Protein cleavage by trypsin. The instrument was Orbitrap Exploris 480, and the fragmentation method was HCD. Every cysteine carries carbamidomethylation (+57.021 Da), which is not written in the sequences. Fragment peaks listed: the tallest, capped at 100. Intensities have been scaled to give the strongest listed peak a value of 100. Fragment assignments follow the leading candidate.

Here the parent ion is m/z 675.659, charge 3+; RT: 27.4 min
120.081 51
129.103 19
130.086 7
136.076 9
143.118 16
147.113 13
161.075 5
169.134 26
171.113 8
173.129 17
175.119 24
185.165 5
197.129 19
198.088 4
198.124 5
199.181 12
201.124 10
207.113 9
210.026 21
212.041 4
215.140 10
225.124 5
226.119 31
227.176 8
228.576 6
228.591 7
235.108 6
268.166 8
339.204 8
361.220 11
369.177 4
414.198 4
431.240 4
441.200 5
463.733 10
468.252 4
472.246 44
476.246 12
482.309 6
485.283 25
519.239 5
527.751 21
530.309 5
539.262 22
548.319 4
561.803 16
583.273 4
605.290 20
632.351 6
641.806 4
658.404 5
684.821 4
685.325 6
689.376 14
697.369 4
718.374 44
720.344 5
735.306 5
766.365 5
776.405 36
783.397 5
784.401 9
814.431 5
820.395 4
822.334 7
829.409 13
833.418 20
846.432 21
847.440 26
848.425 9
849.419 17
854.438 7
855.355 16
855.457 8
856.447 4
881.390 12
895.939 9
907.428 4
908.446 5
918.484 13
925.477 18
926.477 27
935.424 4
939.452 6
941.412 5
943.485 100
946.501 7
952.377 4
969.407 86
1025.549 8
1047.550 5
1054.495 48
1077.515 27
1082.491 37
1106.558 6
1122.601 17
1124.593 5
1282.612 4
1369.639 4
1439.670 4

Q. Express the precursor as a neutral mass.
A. (m/z − 1.00728) × 3 = 2023.955 Da.

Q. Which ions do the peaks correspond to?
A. 175.119 is y(1) +R, 361.220 is y(3) +VS, 476.246 is y(4) +D, 605.290 is y(5) +E, 718.374 is y(6) +L, 846.432 is y(7) +Q, 943.485 is y(8) +P, 472.246 is y(8)++, 895.939 is y(15)++, 939.452 is y(16)++ +S, 235.108 is b(2) +FS, 969.407 is b(8), 1082.491 is b(9) +I, 829.409 is y(7)-NH3, 925.477 is y(8)-H2O, 463.733 is y(8)-NH3++, 952.377 is b(8)-NH3, 766.365 is b(13)-H2O++, 207.113 is a(2), 941.412 is a(8), 1054.495 is a(9), 198.124 is PQ-CO internal, 226.119 is PQ internal, 339.204 is IPQ internal, 583.273 is PQLED internal, 120.081 is immonium F, 136.076 is immonium Y

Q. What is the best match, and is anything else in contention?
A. FSGYREDNIPQLEDVSR
Confidence in the match: 99%

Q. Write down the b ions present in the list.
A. b2, b8 and b9.